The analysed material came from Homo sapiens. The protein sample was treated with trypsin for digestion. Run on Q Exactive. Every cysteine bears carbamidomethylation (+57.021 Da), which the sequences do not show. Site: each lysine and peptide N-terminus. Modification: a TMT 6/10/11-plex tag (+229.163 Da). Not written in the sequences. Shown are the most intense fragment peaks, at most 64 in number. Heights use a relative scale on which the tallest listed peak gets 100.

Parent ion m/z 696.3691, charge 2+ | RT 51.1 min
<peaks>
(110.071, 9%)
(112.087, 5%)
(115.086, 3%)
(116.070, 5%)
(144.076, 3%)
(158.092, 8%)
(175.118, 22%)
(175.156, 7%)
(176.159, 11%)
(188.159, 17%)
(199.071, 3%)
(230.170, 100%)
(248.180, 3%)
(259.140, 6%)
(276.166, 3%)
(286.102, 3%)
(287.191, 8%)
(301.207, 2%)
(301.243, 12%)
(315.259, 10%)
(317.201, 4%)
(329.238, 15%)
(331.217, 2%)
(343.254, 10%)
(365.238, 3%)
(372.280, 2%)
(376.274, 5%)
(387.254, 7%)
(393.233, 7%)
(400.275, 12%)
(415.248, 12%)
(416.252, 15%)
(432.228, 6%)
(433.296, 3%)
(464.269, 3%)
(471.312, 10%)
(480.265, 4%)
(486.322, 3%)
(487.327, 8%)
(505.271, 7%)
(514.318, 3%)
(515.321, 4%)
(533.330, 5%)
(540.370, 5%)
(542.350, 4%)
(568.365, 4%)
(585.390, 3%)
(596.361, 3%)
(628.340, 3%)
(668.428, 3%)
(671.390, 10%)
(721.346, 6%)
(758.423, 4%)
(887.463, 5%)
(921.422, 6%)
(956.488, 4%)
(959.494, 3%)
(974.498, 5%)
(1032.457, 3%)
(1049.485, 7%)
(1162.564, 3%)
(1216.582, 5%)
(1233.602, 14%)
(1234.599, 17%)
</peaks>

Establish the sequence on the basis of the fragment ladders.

The precursor appears at m/z 696.3691 with charge 2+; its neutral mass is 1390.724 Da.

With water plus a proton (19.018) as the starting point, the y ladder from the C-terminus reads:
y1 175.118: +156.100 = R
y2 276.166: +101.048 = T
y ion 505.271: +229.105 = a gap that may be Q + T (this step gives no order)
y ion 721.346: +216.075 = a gap that may be D + T, or E + S (this step gives no order)
y ion 921.422: +200.076 = a gap that may be A + E (this step gives no order)
y ion 1049.485: +128.063 = Q
From the final y ion to the full peptide (MH+): 342.25 = L/I with the terminal +229.16

b ladder, starting at 1.007 for a proton, read from the N-terminus:
b1 343.254: +342.247 = L/I with the terminal +229.16
b2 471.312: +128.058 = Q
b3 542.350: +71.038 = A
b4 671.390: +129.040 = E
b5 758.423: +87.033 = S
b6 887.463: +129.040 = E
b7 974.498: +87.035 = S

From b 974.498, y 276.166 and the neutral mass: 142.07 = tentatively A + A

Together the steps give LQAESES[142.07 Da]TR, with each open stretch written as its mass. L stands for leucine or isoleucine, which have the same mass.

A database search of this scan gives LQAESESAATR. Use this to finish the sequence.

142.07: AA, 142.074 by calculation
Peptide mass: 1390.726 Da (calculated).

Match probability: 99%
What each peak is:
y1: 175.118
y2: 276.166
y5: 505.271
y7: 721.346
y9: 921.422
y10: 1049.485
b1: 343.254
b2: 471.312
b3: 542.350
b4: 671.390
b5: 758.423
b6: 887.463
b7: 974.498
y1-NH3: 158.092
y2-NH3: 259.140
y10-NH3: 1032.457
b7-H2O: 956.488
a1: 315.259
immonium R-NH3: 112.087
intact tag: 230.170